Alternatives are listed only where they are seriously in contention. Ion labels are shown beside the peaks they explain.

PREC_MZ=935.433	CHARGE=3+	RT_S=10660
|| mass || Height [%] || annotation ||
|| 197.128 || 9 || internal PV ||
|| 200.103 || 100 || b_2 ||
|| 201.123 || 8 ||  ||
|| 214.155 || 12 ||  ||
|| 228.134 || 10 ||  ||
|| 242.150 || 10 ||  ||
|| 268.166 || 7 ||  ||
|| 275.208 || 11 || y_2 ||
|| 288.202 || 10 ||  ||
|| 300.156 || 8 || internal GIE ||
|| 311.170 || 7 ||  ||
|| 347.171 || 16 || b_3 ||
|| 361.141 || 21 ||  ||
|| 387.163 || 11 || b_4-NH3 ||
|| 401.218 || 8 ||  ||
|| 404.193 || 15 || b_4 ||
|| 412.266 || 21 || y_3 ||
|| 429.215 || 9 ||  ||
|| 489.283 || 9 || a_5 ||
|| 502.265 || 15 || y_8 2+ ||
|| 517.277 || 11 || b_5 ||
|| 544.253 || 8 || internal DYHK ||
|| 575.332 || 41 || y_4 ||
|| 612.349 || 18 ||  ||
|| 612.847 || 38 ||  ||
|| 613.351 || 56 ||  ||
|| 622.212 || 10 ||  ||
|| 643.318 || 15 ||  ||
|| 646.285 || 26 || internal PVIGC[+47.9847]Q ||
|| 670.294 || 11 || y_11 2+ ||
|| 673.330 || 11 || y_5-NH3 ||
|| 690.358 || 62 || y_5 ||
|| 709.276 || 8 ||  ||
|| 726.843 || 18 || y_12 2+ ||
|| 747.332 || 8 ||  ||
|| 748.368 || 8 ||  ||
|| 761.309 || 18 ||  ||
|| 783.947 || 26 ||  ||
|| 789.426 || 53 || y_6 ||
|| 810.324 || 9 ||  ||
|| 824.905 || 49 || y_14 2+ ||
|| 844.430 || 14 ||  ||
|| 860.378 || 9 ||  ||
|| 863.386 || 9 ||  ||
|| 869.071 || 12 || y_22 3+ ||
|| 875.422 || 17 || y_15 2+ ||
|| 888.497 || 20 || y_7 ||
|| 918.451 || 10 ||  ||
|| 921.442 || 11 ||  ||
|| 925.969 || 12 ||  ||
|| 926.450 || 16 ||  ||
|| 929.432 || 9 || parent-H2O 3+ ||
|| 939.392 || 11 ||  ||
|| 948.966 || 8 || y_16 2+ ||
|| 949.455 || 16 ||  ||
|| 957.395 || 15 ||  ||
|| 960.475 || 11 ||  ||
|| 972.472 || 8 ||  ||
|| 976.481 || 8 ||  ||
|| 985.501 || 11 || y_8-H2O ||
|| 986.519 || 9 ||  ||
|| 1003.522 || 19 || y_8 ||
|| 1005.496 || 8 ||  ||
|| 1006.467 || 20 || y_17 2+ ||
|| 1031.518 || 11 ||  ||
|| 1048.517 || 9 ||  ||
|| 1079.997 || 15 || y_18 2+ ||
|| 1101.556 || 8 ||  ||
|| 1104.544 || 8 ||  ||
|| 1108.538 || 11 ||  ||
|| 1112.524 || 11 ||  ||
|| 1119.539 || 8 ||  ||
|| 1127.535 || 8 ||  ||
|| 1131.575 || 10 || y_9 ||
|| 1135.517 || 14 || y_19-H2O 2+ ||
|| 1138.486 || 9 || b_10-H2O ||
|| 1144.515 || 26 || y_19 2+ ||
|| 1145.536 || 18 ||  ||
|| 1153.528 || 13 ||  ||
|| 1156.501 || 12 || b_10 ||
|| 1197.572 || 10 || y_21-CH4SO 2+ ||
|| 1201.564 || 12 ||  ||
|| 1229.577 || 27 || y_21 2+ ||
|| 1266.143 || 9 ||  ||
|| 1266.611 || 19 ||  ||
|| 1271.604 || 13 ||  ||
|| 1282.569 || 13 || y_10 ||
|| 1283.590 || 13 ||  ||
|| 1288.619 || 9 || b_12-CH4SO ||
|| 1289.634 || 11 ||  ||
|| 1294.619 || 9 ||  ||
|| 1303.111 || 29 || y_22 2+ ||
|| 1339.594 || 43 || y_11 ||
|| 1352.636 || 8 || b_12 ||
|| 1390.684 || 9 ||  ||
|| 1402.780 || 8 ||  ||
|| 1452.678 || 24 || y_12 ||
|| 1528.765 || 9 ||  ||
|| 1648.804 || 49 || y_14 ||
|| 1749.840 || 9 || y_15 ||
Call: AQFGIEM[+15.9949]DFTPVIGC[+47.9847]QDVVDYHKK
Confidence: 0.90
Modified residues: oxidation on M7 and trioxidation on C15
Monoisotopic mass: 2803.2833 Da
Backbone bonds with an ion: 20 of 23
Residues the ladder does not order: A1-Q2, P11-V12

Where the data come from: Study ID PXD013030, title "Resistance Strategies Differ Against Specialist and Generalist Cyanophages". Experimental condition: organism: Synechococcus; treatment: cyanophage infection. The sample was digested using trypsin. Measured on Q Exactive (HCD).